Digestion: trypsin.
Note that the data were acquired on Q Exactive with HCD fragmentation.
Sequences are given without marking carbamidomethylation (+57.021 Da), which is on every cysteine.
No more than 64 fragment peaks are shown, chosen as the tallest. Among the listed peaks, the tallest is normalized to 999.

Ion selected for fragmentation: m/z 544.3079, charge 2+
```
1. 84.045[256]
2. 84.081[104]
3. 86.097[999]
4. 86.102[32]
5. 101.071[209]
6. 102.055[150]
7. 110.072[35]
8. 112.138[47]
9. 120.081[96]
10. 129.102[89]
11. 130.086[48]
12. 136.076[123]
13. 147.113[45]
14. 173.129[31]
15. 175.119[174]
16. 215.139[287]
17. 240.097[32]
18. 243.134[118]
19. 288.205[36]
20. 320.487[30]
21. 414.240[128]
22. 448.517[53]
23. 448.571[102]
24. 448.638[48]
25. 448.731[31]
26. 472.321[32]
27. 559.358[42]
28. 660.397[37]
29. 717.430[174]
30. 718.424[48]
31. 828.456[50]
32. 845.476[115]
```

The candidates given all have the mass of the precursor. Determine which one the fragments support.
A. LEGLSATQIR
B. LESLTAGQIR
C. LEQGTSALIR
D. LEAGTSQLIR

Answer C: LEQGTSALIR. Matched b and y ion counts: 4 for A, 4 for B, 8 for C and 5 for D.

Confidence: confident, 99%
Peaks accounted for: 86.097 [immonium L/I], 215.139 [a(2)], 84.045 [immonium E-H2O], 101.071 [immonium Q], 175.119 [y(1)], 717.430 [y(7)], 102.055 [immonium E], 414.240 [y(8)-H2O 2+], 243.134 [b(2)], 845.476 [y(8)], 828.456 [y(8)-NH3], 559.358 [y(5)], 660.397 [y(6)], 288.205 [y(2)], 472.321 [y(4)]